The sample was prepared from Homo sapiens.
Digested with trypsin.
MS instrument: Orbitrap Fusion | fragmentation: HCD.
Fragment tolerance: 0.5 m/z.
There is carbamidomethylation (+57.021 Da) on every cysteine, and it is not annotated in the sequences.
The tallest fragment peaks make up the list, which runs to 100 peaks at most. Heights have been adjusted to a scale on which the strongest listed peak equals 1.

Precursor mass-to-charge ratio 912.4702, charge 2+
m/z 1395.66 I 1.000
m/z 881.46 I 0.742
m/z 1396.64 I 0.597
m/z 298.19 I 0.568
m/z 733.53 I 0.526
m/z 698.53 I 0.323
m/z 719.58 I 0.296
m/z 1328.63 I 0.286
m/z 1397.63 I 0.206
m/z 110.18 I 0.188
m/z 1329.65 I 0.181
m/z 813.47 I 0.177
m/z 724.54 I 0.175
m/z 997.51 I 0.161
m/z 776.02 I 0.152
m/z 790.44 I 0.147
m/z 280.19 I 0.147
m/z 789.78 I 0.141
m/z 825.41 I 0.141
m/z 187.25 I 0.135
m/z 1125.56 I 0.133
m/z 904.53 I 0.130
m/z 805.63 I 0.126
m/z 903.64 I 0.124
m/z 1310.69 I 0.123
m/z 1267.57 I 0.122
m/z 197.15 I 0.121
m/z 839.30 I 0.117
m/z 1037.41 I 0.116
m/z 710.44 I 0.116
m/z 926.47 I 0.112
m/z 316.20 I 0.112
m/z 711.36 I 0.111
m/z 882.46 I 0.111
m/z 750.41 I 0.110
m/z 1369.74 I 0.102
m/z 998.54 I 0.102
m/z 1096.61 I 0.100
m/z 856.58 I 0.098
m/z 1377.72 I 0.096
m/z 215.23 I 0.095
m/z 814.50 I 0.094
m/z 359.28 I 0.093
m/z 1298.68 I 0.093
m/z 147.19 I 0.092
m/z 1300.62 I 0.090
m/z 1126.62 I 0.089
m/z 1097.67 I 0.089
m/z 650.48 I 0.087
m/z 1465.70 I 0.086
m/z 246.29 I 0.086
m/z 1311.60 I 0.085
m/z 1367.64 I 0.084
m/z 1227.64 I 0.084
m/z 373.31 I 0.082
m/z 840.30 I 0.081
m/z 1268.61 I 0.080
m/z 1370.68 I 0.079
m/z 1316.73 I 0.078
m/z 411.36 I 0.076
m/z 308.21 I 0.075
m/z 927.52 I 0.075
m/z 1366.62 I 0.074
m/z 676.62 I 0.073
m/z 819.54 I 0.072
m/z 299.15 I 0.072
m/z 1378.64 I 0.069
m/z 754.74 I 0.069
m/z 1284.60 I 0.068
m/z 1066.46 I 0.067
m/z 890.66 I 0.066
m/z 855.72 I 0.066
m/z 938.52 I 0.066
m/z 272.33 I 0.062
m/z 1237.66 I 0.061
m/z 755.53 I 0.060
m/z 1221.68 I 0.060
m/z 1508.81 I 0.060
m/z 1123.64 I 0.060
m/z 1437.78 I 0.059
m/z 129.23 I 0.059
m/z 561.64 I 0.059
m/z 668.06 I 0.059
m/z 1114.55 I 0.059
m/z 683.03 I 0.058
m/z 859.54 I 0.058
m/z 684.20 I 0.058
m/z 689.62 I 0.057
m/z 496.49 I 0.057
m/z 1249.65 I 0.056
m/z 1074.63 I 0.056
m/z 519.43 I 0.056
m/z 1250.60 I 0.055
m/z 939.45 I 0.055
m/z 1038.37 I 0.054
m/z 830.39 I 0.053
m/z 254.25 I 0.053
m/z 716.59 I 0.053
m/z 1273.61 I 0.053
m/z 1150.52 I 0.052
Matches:
* LTTLPSDFCGLTHLVK + a sodium ion in place of a proton (+21.982 Da) (site open): 90%
Protein match: Leucine-rich repeat-containing protein 59 (LRRC59, Q96AG4)
Precursor neutral mass: 1822.926 Da
Fragment ions: 110.18 is Imm-H, 129.23 is y(1)-H2O, 147.19 is y(1), 187.25 is a(2), 197.15 is b(2)-H2O, 215.23 is b(2), 246.29 is y(2), 298.19 is b(3)-H2O, 316.20 is b(3), 359.28 is y(3), 411.36 is b(4)-H2O, 496.49 is y(4), 698.53 is y(12) 2+, 710.44 is y(6), 733.53 is b(13) 2+, 750.41 is b(7), 805.63 is y(14) 2+, 903.64 is precursor-H2O 2+, 1074.63 is y(9), 1096.61 is b(10)-H2O, 1114.55 is b(10), 1227.64 is b(11), 1298.68 is y(11), 1300.62 is a(12), 1310.69 is b(12)-H2O, 1311.60 is b(12)-H2O M+1, 1328.63 is b(12), 1329.65 is b(12) M+1, 1377.72 is y(12)-H2O, 1395.66 is y(12), 1396.64 is y(12) M+1, 1437.78 is a(13), 1465.70 is b(13), 1508.81 is y(13)